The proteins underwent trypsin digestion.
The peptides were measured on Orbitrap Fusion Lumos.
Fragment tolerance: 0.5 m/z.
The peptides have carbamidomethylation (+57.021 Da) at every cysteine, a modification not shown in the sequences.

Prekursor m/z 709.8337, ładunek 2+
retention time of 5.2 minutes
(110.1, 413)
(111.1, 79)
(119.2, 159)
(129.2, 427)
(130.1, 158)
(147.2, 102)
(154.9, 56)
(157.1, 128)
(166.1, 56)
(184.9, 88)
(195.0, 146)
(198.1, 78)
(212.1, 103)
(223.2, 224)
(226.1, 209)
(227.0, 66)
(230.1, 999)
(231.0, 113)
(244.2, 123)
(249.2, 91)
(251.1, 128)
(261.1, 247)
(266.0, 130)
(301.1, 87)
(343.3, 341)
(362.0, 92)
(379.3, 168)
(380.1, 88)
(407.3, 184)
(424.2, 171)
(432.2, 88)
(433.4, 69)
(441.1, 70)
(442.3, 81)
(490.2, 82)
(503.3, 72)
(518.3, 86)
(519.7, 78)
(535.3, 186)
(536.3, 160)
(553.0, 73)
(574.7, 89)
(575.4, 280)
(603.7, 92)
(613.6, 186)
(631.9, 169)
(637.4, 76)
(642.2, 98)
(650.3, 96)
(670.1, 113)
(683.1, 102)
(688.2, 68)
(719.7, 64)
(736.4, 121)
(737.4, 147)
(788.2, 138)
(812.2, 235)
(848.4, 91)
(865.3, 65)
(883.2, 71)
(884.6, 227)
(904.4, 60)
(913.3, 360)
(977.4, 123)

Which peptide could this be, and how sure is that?
TQLVTM[Oxidation]CHMGPK (high)

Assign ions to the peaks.
110.1  Imm-H
129.2  y1-H2O
147.2  y1
212.1  b2-H2O
226.1  y2-H2O
230.1  b2
244.2  y2
301.1  y3
343.3  b3
424.2  b4-H2O
432.2  y4
442.3  b4
977.4  y8

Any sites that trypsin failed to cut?
Zero missed sites.

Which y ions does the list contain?
y1, y2, y3, y4 and y8.

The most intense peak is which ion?
It is b2 at m/z 230.1: the first 2 residues (TQ), charge 1+.